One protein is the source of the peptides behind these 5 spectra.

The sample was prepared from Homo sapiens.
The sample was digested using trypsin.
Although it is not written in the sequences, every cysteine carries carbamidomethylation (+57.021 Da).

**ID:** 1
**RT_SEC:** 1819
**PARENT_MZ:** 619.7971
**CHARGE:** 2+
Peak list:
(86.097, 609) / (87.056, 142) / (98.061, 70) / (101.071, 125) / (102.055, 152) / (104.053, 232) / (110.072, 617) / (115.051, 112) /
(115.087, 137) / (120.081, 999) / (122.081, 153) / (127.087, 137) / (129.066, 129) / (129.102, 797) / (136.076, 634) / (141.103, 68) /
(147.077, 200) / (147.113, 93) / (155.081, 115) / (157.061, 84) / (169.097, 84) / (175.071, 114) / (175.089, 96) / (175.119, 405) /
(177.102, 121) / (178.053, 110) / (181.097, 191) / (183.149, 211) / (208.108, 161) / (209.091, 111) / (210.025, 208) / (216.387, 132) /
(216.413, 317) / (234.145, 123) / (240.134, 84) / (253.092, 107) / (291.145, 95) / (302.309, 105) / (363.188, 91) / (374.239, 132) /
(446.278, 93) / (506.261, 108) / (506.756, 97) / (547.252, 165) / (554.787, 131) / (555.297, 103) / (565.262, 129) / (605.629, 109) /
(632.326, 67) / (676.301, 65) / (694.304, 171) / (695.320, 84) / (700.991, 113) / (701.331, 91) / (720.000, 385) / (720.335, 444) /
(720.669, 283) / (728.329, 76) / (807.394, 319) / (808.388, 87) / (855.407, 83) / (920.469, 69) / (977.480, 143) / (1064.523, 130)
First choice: SSSGLLEW(+15.99)ESK 90%
Assignments:
- immonium L/I, 86.097
- immonium E, 102.055
- y1-H2O+, 129.102
- a2+, 147.077
- y1+, 147.113
- b2-H2O+, 157.061
- b2+, 175.071
- y2+, 234.145
- y3+, 363.188
- y4-H2O+, 547.252
- y4+, 565.262
- y5-H2O+, 676.301
- y5+, 694.304
- y6+, 807.394
- y7+, 920.469
- y8+, 977.480
- y9+, 1064.523

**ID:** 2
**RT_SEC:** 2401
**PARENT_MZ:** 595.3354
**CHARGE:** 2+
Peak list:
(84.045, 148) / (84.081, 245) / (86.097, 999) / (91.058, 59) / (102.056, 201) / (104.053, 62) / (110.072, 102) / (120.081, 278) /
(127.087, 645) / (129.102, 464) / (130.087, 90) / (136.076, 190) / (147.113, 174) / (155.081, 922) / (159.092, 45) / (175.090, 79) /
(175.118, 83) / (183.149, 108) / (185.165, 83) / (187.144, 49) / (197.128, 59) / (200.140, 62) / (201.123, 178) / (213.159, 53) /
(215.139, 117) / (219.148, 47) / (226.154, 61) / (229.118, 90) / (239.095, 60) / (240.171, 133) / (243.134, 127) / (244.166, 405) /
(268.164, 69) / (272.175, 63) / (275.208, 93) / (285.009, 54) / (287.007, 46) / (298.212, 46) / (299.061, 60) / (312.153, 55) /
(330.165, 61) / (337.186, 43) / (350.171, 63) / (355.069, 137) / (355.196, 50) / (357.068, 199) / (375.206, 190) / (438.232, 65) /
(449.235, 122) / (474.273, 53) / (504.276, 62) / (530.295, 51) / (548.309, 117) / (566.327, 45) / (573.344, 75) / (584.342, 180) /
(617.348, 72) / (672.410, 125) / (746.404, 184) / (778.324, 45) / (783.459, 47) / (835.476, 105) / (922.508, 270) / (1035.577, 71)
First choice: GPISYVVVMPK 99%
Assignments:
- immonium K-NH3, 84.081
- immonium L/I, 86.097
- immonium M, 104.053
- a2+, 127.087
- y1-H2O+, 129.102
- y1-NH3+, 130.087
- immonium Y, 136.076
- y1+, 147.113
- b2+, 155.081
- int IS, 201.123
- y2-H2O+, 226.154
- a3+, 240.171
- y2+, 244.166
- b3+, 268.164
- int VVV, 298.212
- b4-H2O+, 337.186
- int SYV, 350.171
- b4+, 355.196
- y3+, 375.206
- y4+, 474.273
- y5+, 573.344
- y6+, 672.410
- y7+, 835.476
- y8+, 922.508
- y9+, 1035.577

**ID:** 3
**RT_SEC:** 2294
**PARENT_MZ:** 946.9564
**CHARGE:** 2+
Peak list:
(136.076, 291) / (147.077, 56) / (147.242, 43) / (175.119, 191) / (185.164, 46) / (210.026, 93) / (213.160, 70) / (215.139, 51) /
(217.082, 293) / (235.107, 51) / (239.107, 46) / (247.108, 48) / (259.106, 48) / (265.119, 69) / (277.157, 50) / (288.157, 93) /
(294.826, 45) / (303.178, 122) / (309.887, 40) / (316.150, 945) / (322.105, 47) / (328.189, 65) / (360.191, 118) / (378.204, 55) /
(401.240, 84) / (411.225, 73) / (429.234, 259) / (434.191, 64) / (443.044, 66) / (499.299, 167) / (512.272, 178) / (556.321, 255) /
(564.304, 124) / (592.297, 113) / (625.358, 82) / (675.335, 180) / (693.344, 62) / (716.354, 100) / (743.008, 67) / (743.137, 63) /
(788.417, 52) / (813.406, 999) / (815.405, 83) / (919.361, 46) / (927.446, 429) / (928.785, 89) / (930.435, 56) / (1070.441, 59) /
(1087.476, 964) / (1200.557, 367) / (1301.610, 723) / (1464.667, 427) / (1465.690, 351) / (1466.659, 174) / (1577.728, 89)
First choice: TDVLYTICNPCGPVQR 99%
Assignments:
- immonium Y, 136.076
- y1+, 175.119
- int VL-CO, 185.164
- int VL, 213.160
- int TI, 215.139
- b2+, 217.082
- int YT-H2O, 247.108
- int YT, 265.119
- int LY, 277.157
- a3+, 288.157
- y2+, 303.178
- b3+, 316.150
- int DVL, 328.189
- int LYT-H2O, 360.191
- int LYT, 378.204
- a4+, 401.240
- b4-H2O+, 411.225
- b4+, 429.234
- y4+, 499.299
- y5+, 556.321
- a5+, 564.304
- b5+, 592.297
- b6-H2O+, 675.335
- b6+, 693.344
- y6+, 716.354
- b7-H2O+, 788.417
- y7+, 813.406
- y8+, 927.446
- y9-NH3+, 1070.441
- y9+, 1087.476
- y10+, 1200.557
- y11+, 1301.610
- y12+, 1464.667

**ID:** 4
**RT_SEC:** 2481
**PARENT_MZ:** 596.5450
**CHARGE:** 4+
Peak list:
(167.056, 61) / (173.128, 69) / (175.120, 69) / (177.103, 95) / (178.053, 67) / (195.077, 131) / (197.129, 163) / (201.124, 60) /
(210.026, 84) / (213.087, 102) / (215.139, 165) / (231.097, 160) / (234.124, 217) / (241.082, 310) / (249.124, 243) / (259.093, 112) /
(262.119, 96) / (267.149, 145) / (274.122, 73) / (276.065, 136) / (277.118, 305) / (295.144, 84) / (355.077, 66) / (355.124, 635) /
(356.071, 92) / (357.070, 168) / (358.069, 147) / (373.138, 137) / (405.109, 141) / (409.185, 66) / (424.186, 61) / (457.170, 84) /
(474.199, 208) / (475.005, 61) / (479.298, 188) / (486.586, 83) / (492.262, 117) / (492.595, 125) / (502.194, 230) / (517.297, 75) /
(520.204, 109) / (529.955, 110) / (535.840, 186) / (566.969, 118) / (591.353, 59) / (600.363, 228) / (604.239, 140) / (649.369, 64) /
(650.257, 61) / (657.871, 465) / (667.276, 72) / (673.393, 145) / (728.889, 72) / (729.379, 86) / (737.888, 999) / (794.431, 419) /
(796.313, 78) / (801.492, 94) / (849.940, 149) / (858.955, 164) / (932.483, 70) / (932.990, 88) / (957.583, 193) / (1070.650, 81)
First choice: EENFFEICDELGVKRPSSVK 99%
Assignments:
- a2+, 231.097
- int NF-CO, 234.124
- b2-H2O+, 241.082
- int FE-CO, 249.124
- b2+, 259.093
- int NF, 262.119
- int FF-CO, 267.149
- int IC, 274.122
- int CD, 276.065
- int FE, 277.118
- int FF, 295.144
- b3-H2O+, 355.124
- b3+, 373.138
- int CDE, 405.109
- int NFF, 409.185
- int FFE, 424.186
- y9++, 479.298
- y13+++, 492.262
- y13+++ isotope, 492.595
- b4-H2O+, 502.194
- y5+, 517.297
- b4+, 520.204
- y14+++, 529.955
- y10++, 535.840
- y11-H2O++, 591.353
- y11++, 600.363
- y12-NH3++, 649.369
- b5-NH3+, 650.257
- y12++, 657.871
- b5+, 667.276
- y6+, 673.393
- y13-H2O++, 728.889
- y13-NH3++, 729.379
- y13++, 737.888
- y14++, 794.431
- b6+, 796.313
- y7+, 801.492
- y15-H2O++, 849.940
- y15++, 858.955
- y16++, 932.483
- y16++ isotope, 932.990
- y9+, 957.583
- y10+, 1070.650

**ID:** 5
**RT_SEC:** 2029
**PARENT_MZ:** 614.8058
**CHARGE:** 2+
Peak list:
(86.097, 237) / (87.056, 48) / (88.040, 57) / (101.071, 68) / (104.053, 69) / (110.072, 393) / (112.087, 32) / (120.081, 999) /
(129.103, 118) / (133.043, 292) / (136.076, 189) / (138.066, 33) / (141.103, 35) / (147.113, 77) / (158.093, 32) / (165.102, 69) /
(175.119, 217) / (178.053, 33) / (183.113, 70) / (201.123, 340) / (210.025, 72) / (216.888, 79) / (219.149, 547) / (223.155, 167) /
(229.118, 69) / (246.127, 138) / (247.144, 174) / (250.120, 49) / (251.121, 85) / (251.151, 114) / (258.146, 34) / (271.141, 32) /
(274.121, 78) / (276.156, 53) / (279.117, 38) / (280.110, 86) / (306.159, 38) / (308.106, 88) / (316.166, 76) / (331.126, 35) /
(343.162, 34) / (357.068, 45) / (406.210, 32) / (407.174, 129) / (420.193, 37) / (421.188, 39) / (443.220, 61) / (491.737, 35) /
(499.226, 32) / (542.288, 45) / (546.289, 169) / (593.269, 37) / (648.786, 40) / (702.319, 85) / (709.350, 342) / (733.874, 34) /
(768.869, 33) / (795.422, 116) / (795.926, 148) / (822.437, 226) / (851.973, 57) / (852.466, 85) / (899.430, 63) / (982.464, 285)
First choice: VFCLYGNVEK 99%
Assignments:
- immonium L/I, 86.097
- immonium N, 87.056
- immonium F, 120.081
- y1-H2O+, 129.103
- immonium C(cam), 133.043
- immonium Y, 136.076
- y1+, 147.113
- int VE-CO, 201.123
- a2+, 219.149
- int VE, 229.118
- int CL-CO, 246.127
- b2+, 247.144
- y2-H2O+, 258.146
- int GNV, 271.141
- int CL, 274.121
- y2+, 276.156
- int FC-CO, 280.110
- int FC, 308.106
- int NVE, 343.162
- b3+, 407.174
- int FCL, 421.188
- y8++, 491.737
- y5+, 546.289
- y6+, 709.350
- y7+, 822.437
- y8+, 982.464

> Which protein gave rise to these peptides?
Heterogeneous nuclear ribonucleoprotein L (HNRNPL, P14866).

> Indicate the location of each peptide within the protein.
GPISYVVVMPK (126-136), TDVLYTICNPCGPVQR (208-223), VFCLYGNVEK (402-411), EENFFEICDELGVKRPSSVK (514-533), SSSGLLEWESK (542-552).

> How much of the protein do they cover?
12%, that is 68 of 589 residues.